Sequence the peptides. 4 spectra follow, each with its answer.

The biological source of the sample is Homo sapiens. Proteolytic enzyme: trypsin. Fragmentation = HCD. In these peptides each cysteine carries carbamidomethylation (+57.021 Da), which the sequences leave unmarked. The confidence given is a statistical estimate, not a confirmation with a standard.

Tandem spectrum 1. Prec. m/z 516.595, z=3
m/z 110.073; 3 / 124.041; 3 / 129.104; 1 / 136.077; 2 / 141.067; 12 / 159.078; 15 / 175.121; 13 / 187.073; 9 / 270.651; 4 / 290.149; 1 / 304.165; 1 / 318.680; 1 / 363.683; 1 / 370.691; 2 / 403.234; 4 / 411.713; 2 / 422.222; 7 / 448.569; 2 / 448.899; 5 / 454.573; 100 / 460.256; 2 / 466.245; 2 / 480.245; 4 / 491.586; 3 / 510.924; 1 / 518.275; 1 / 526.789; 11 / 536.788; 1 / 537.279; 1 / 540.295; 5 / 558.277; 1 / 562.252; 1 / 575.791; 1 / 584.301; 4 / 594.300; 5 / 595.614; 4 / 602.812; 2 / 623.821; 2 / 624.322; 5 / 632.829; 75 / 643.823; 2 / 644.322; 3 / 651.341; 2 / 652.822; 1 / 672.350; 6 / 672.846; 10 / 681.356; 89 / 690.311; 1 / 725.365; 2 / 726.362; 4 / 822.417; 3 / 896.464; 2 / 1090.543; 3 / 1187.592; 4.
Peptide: GEPPDRAVGEHIDR
Est. probability: 0.99
Order not fixed by the main ion series: G1-E2, A7-V8, G9-E10
Fragment assignments: imm(H) at 110.073, a2 at 159.078, y1 at 175.121, b2 at 187.073, y4 2+ at 270.651, y2 at 290.149, y6 2+ at 363.683, y3 at 403.234, b8 2+ at 411.713, y11 3+ at 422.222, y12 3+ at 454.573, internal-PPDR at 466.245, p-NH3 3+ at 510.924, y9-NH3 2+ at 518.275, y9 2+ at 526.789, y4 at 540.295, y10-NH3 2+ at 575.791, y10 2+ at 584.301, y11-H2O 2+ at 623.821, y11-NH3 2+ at 624.322, y11 2+ at 632.829, y12-H2O 2+ at 672.350, y12-NH3 2+ at 672.846, y12 2+ at 681.356, y6 at 726.362, b8 at 822.417, y8 at 896.464

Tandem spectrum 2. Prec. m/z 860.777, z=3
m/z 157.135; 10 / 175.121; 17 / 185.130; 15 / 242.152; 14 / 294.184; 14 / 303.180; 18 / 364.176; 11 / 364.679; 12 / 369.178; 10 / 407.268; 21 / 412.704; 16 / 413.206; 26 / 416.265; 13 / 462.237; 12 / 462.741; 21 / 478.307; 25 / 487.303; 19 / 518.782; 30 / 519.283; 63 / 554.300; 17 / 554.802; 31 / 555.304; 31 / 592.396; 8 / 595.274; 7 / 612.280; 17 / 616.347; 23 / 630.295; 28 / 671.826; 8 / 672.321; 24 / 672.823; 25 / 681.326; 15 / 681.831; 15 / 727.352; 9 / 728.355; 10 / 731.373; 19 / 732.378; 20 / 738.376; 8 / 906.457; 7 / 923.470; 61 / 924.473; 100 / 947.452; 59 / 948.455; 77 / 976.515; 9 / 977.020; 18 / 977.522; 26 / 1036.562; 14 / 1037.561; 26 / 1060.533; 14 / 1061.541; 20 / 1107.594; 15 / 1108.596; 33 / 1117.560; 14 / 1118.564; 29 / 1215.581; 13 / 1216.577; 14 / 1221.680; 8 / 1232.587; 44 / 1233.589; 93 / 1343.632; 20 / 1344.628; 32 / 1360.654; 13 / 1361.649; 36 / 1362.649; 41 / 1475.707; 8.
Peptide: SPSWTAPPVIALQN[+0.9840]GLSEDEALQR
Est. probability: 0.95
Order not fixed by the main ion series: S1-A6, P8-V9, S17-E18
Fragment assignments: y1 at 175.121, internal-PPV at 294.184, y2 at 303.180, internal-PPVI at 407.268, y3 at 416.265, internal-PPVIA at 478.307, y4 at 487.303, b6-H2O at 612.280, y5 at 616.347, b6 at 630.295, y12-H2O 2+ at 671.826, b7 at 727.352, y6 at 731.373, b9 at 923.470, y8 at 947.452, b10 at 1036.562, y9 at 1060.533, b11 at 1107.594, y10 at 1117.560, y11 at 1232.587, y12 at 1360.654

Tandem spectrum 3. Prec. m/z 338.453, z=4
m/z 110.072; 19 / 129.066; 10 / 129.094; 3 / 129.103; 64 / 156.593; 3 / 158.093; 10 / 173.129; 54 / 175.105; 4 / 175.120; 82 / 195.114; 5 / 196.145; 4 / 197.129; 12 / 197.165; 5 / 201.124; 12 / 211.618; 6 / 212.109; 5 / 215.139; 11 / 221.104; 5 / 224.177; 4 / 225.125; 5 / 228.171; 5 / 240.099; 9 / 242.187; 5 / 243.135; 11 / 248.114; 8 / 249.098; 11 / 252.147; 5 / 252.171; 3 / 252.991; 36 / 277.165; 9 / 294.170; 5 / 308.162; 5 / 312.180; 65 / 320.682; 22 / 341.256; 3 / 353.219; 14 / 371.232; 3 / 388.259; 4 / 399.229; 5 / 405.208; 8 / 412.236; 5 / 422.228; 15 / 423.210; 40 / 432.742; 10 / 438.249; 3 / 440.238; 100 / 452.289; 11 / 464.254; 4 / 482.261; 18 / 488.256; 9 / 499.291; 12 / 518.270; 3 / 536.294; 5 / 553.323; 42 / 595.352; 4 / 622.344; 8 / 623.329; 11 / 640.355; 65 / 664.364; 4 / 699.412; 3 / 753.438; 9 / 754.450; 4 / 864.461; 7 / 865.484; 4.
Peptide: VKLEQLSLQHR
Est. probability: 0.99
Order not fixed by the main ion series: V1-K2, E4-Q5
Fragment assignments: imm(H) at 110.072, y2 2+ at 156.593, y1-NH3 at 158.093, internal-LS-CO at 173.129, y1 at 175.120, internal-LS at 201.124, y3-NH3 2+ at 212.109, internal-LE-CO at 215.139, internal-LE-H2O at 225.125, b2 at 228.171, internal-KL at 242.187, internal-LE at 243.135, y4 2+ at 277.165, y2-H2O at 294.170, y2 at 312.180, y5 2+ at 320.682, b3 at 341.256, internal-KLE-H2O at 353.219, internal-KLE at 371.232, y3-H2O at 422.228, y3-NH3 at 423.210, y7-NH3 2+ at 432.742, y3 at 440.238, b4-H2O at 452.289, internal-KLEQ at 499.291, y4-NH3 at 536.294, y4 at 553.323, y5-H2O at 622.344, y5-NH3 at 623.329, y5 at 640.355, y6 at 753.438

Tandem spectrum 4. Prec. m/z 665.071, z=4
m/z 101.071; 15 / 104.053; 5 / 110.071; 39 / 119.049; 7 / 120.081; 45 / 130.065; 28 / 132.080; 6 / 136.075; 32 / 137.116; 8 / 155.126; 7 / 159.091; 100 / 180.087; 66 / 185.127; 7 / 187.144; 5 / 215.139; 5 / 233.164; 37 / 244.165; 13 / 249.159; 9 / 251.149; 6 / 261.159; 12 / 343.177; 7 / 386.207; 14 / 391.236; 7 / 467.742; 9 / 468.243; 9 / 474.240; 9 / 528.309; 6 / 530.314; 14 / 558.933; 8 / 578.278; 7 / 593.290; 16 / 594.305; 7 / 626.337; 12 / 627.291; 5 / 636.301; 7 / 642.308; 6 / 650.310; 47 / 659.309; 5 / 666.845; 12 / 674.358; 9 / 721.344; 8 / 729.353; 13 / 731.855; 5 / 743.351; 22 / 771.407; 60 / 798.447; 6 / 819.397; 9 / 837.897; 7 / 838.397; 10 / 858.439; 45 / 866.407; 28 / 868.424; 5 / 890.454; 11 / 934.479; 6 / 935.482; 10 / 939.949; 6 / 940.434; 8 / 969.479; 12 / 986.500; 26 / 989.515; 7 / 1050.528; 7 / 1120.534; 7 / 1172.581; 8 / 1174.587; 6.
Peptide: [+42.0106]-HPISHAIDGTNNWWQSPSIQNGR
Est. probability: 0.90
Order not fixed by the main ion series: H1-A6, I7-N11, S18-I19, Q20-R23
Fragment assignments: imm(Q) at 101.071, imm(H) at 110.071, b2-H2O 2+ at 130.065, imm(W) at 159.091, internal-AI at 185.127, b6 2+ at 343.177, y7 2+ at 386.207, y4 at 474.240, y10-NH3 2+ at 578.278, b11 2+ at 593.290, b12 2+ at 650.310, y6 at 674.358, b13 2+ at 743.351, y7 at 771.407, y8 at 858.439, y9-NH3 at 969.479, y9 at 986.500, y10 at 1172.581